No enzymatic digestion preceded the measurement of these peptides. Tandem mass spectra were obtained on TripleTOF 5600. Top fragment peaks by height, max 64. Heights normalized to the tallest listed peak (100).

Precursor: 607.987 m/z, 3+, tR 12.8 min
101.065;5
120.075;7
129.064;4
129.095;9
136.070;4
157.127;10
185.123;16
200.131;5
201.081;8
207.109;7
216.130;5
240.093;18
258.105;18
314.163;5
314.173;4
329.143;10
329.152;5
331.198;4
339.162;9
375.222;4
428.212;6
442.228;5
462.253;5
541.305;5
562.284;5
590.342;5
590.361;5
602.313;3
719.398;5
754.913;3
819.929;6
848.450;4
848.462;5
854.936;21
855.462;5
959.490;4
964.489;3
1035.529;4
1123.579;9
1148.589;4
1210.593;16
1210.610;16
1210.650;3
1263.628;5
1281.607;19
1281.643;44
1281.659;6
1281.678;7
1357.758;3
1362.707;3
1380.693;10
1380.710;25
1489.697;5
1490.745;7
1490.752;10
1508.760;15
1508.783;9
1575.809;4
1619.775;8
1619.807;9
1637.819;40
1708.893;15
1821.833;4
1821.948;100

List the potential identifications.
IAEQVASFQEEKSKLD
Match probability: 99%

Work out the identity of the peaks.
m/z 185.123: b2
m/z 258.105: int(EQ)
m/z 314.173: b3
m/z 329.143: int(AEQ)
m/z 375.222: y3
m/z 428.212: int(AEQV)
m/z 442.228: b4
m/z 462.253: y4
m/z 541.305: b5
m/z 562.284: y9^2
m/z 590.342: y5
m/z 602.313: precursor-NH3^3
m/z 719.398: y6
m/z 754.913: y13^2
m/z 848.450: y7
m/z 854.936: y15^2
m/z 959.490: y8-NH3
m/z 1123.579: y9
m/z 1210.593: y10
m/z 1263.628: y11-H2O
m/z 1281.643: y11
m/z 1362.707: y12-H2O
m/z 1380.693: y12
m/z 1490.752: y13-H2O
m/z 1508.760: y13
m/z 1575.809: b14
m/z 1619.807: y14-H2O
m/z 1637.819: y14
m/z 1708.893: y15
m/z 1821.948: precursor

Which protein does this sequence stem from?
Catenin alpha-1 (CTNNA1, P35221), residues 684 to 699.

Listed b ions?
b2, b3, b4, b5 and b14.